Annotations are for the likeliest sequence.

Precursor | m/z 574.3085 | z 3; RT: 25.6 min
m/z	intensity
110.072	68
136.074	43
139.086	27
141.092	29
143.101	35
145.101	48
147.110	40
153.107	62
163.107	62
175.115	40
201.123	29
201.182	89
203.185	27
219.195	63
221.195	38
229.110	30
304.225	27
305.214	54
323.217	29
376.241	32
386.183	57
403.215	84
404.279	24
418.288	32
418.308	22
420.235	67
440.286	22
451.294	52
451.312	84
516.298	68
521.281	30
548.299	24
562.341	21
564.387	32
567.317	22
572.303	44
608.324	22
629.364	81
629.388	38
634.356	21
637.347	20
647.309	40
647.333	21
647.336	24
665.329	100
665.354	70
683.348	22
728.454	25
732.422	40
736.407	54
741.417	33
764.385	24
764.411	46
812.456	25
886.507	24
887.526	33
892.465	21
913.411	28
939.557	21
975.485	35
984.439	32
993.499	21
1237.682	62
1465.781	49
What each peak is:
m/z 403.215: y3
m/z 516.298: y4
m/z 629.388: y5
m/z 728.454: y6
m/z 886.507: y8
m/z 420.235: b1
m/z 521.281: b2
m/z 608.324: b3
m/z 665.329: b4
m/z 764.411: b5
m/z 892.465: b7
m/z 993.499: b8
m/z 386.183: y3-NH3
m/z 812.456: y7-NH3
m/z 939.557: y9-H2O
m/z 647.333: b4-H2O
m/z 975.485: b8-H2O
m/z 637.347: a4
m/z 305.214: intact tag
Possible identities:
* [+304.2054]-DTSGVAGTVLIPMR, firm, 99%
Calculated mass: 1719.9496 Da; Matched intensity: 30%; Cleavages seen: 11 of 13; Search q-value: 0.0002; Protein match: CBS domain-containing protein (Ahy_B01g055714, A0A445AWY5)

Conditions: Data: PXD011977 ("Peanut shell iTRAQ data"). This sample is of Arachis hypogaea origin. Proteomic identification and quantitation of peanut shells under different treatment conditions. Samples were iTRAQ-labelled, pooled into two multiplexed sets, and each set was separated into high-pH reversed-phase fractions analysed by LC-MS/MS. Experimental condition: run type: fraction series; material: shell; extract: high-pH reversed-phase peptide fraction; itraq channels: mixed treatment conditions. Proteins were subjected to digestion with trypsin. The mass spectrometer used for acquisition was TripleTOF 5600.